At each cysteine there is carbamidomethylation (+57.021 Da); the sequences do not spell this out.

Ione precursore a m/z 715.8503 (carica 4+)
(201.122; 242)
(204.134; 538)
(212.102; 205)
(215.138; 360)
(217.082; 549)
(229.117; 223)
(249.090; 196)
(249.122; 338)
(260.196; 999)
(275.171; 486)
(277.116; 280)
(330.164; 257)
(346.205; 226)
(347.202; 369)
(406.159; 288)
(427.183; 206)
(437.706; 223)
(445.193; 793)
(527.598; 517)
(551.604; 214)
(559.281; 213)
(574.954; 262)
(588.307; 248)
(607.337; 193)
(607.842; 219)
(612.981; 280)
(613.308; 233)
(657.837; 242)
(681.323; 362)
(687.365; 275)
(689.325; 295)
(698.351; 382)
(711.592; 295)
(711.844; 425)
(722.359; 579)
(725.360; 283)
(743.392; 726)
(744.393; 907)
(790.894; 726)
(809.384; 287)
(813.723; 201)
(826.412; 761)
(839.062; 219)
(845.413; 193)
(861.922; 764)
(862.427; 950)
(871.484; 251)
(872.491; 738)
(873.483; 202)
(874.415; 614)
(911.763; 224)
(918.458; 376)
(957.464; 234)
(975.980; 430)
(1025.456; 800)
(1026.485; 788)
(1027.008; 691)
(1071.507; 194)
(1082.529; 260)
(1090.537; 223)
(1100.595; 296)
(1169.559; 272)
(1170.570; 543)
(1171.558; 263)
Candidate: KFEEFQTDLAAHEERVNEVNQAAGK
Match confidence: almost certain, 99%
Modified residues: none
Chemical formula: C123H190N36O43
Calculated mass: 2859.3787 Da
Matched intensity: 41%
Bonds covered: 15 of 24
Stretches of unproven order: K1-F2, E3-F5, E14-E18, N20-Q21, G24-K25
What each peak is: {"204.134": "y(2)", "275.171": "y(3)", "346.205": "y(4)", "406.159": "internal FEE", "527.598": "y(14)(3+)", "574.954": "y(16)(3+)", "588.307": "y(6)", "657.837": "y(12)(2+)", "681.323": "b(5)", "687.365": "y(7)", "711.592": "precursor-NH3(4+)", "711.844": "precursor-NH3(4+) isotope", "722.359": "y(13)(2+)", "790.894": "y(14)(2+)", "809.384": "b(6)", "826.412": "y(15)(2+)", "839.062": "b(21)(3+)", "861.922": "y(16)(2+)", "862.427": "y(23)(3+)", "918.458": "y(17)(2+)", "957.464": "b(16)-NH3(2+)", "975.980": "y(18)(2+)", "1025.456": "b(8)", "1090.537": "y(20)(2+)"}
Probable co-eluting peptide: TDIDIKGPDVDIK (2+), giving b(2) 217.082, y(2) 260.196, b(3) 330.164, b(4) 445.193, b(7) 743.392, y(8) 871.484, b(11) 1169.559

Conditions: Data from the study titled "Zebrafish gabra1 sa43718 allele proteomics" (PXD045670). Organism: Danio rerio. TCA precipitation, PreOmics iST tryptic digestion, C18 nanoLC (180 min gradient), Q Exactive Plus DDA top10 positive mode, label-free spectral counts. Sample conditions: material: whole brain homogenate. The peptides result from digestion with trypsin.